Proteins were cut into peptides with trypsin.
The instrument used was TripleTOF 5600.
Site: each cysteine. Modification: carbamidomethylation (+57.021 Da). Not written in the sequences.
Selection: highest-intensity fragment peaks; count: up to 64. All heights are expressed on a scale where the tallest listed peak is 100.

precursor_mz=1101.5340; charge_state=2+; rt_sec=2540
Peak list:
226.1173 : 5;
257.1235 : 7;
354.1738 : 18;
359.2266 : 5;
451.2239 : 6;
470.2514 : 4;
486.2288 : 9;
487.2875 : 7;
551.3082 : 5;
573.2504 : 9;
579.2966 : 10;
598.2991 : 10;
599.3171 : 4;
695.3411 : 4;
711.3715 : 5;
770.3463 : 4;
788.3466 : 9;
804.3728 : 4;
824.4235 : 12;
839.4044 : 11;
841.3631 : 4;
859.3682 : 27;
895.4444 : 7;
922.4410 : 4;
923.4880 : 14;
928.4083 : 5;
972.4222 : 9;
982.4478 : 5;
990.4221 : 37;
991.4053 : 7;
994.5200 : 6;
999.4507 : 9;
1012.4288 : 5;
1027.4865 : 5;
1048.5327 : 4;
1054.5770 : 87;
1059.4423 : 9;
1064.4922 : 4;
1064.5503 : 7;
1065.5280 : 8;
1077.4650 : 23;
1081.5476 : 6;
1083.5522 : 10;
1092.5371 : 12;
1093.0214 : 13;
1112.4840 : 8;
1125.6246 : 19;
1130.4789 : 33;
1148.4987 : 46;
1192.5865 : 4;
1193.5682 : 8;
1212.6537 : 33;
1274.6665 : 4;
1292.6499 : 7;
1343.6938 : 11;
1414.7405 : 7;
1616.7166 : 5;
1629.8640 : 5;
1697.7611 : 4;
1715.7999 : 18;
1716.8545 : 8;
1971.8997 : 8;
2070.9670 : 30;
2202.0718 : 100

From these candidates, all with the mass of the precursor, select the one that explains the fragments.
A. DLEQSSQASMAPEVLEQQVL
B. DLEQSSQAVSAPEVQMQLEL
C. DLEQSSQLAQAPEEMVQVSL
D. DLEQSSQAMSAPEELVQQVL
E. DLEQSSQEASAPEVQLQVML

(D)
Matched ions (b and y): 16 for A, 8 for B, 6 for C, 19 for D and 6 for E.

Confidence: 0.99
Marked peaks: 2202.07: p, 1054.58: y9, 1148.50: b11, 990.42: b9, 1130.48: b11-H2O, 1212.65: y11, 2070.97: b19, 859.37: b8, 1077.47: b10, 1125.62: y10, 1715.80: b16, 1093.02: p-NH3^2, 1092.54: p-H2O^2, 1343.69: y12, 486.23: b4, 573.25: b5, 972.42: b9-H2O, 788.35: b7, 1059.44: b10-H2O, 1971.90: b18, 1716.85: y16, 487.29: y4, 1414.74: y13, 257.12: internal QQ, 1616.72: b15, 359.23: y3, 770.35: b7-H2O, 1697.76: b16-H2O, 841.36: b8-H2O